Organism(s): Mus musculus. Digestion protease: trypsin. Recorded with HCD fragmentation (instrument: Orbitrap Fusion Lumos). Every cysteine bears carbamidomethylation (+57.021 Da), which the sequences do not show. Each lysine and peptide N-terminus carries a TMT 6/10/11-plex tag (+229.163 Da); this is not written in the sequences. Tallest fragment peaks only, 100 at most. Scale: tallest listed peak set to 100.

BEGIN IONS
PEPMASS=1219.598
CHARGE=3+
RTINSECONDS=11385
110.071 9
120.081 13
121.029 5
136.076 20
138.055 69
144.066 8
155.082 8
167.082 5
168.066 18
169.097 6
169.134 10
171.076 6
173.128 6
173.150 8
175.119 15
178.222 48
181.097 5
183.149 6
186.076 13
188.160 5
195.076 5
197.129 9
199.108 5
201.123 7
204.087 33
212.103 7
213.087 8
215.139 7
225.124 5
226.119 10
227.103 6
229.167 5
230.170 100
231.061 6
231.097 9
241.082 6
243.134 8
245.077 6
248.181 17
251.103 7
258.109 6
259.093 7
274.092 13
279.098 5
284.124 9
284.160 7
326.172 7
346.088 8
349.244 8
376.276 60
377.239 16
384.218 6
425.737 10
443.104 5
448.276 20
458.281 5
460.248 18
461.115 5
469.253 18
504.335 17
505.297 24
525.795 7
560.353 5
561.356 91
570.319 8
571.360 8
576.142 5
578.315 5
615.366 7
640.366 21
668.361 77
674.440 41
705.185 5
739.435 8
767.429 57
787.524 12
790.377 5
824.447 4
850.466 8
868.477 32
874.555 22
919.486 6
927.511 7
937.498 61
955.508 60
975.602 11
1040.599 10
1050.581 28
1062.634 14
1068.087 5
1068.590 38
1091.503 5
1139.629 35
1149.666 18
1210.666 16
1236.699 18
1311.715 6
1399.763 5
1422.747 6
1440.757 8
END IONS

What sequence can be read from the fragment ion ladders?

The precursor ion at m/z 1219.598 carries charge 3+, so its neutral mass is 3655.772 Da.

y ladder, starting at 19.018 for water plus a proton, read from the C-terminus:
y1 376.276: +357.258 = K(+229.16)
y2 504.335: +128.059 = Q
y3 561.356: +57.021 = G
y4 674.440: +113.084 = L/I
y5 787.524: +113.084 = L/I
y6 874.555: +87.031 = S
y7 975.602: +101.047 = T
y8 1062.634: +87.032 = S
y9 1149.666: +87.032 = S
y10 1236.699: +87.033 = S
y11 1399.763: +163.064 = Y
End of the y ladder to MH+: 2257.02 = a gap that this step does not resolve

b series from the N-terminal end, starting value H+ (1.007):
b1 377.239: +376.232 = F with the terminal +229.16
b2 448.276: +71.037 = A
b3 505.297: +57.021 = G
b4 668.361: +163.064 = Y
b5 767.429: +99.068 = V
b6 868.477: +101.048 = T
b7 955.508: +87.031 = S
b8 1068.590: +113.082 = L/I
b9 1139.629: +71.039 = A
b10 1210.666: +71.037 = A
b11 1311.715: +101.049 = T
b12 1440.757: +129.042 = E

From b 1440.757, y 1399.763 and the neutral mass: 817.27 = a gap that this step does not resolve

These steps get as far as FAGYVTSLAATE[817.27]YSSSTSLLGQK, leaving the gaps open. L stands for leucine or isoleucine, which have the same mass.

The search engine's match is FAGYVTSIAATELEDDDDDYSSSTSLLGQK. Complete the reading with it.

LEDDDDD weighs 817.261, for the gap of 817.27.
Its calculated mass is 3655.767 Da, and the precursor gives 3655.772.

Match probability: 0.99
Interpreted peaks: y1 at 376.276, y2 at 504.335, y3 at 561.356, y4 at 674.440, y5 at 787.524, y6 at 874.555, y7 at 975.602, y8 at 1062.634, y9 at 1149.666, y10 at 1236.699, y11 at 1399.763, b1 at 377.239, b2 at 448.276, b3 at 505.297, b4 at 668.361, b5 at 767.429, b6 at 868.477, b7 at 955.508, b8 at 1068.590, b9 at 1139.629, b10 at 1210.666, b11 at 1311.715, b12 at 1440.757, b6-H2O at 850.466, b7-H2O at 937.498, b8-H2O at 1050.581, b12-H2O at 1422.747, a1 at 349.244, a4 at 640.366, a5 at 739.435, a7 at 927.511, a8 at 1040.599, internal VT-CO at 173.128, internal VT at 201.123, internal TE-H2O at 213.087, internal EL-CO at 215.139, internal EL-H2O at 225.124, internal DD at 231.061, internal TE at 231.097, internal EL at 243.134, internal ED at 245.077, internal YS at 251.103, internal DY at 279.098, internal DDD at 346.088, internal DDDD at 461.115, immonium F at 120.081, immonium Y at 136.076, intact tag at 230.170